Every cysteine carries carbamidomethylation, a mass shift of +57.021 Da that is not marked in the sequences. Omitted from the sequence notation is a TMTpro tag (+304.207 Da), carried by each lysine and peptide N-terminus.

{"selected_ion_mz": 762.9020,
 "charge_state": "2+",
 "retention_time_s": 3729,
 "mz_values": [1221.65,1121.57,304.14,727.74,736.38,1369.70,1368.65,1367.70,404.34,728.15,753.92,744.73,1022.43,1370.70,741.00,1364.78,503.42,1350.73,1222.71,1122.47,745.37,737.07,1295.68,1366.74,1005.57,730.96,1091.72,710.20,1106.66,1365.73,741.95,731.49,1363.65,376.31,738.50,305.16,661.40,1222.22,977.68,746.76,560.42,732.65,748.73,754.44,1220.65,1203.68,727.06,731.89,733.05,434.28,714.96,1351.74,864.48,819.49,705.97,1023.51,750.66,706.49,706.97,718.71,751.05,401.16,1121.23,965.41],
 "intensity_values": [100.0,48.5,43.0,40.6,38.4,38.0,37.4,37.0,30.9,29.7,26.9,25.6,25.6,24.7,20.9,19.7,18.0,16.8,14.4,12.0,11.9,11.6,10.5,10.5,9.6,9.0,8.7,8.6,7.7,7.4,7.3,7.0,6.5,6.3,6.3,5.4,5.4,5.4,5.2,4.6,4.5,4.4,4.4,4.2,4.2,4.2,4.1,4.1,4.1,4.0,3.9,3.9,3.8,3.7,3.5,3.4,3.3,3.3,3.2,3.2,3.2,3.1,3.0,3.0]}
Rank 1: VVGTTGWTDER, firm, 99%
Elemental formula: C60[13C]7H106N16[15N]2O22
Calculated monoisotopic mass: 1523.7905 Da
Mass error: -0.7 ppm
Intensity explained: 45%
Bonds covered: 9 of 10
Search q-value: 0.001
Protein's organism: Streptomyces formicae
Observed mass: 1523.789 Da
Order not fixed by the main ion series: T5-G6
Marked peaks: y2 (304.14) | y7 (864.48) | y8 (965.41) | y9 (1022.43) | y10 (1121.57) | b1 (404.34) | b2 (503.42) | b3 (560.42) | b4 (661.40) | b6 (819.49) | b7 (1005.57) | b8 (1106.66) | b9 (1221.65) | b10 (1350.73) | y3-18 (401.16) | y6-18 (745.37) | b9-18 (1203.68) | a1 (376.31) | a7 (977.68) | p-18^2 (753.92) | y9 iso1 (1023.51) | y10 iso1 (1122.47) | b10 iso1 (1351.74)

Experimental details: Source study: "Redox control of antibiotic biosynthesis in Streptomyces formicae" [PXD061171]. Source organism: Streptomyces formicae. Sample conditions: material: whole-cell biomass; medium: SFM agar; time: 5 days growth. Digestion: trypsin. Instrument = Orbitrap Eclipse; fragmentation = CID. Fragment tolerance: 0.5 m/z.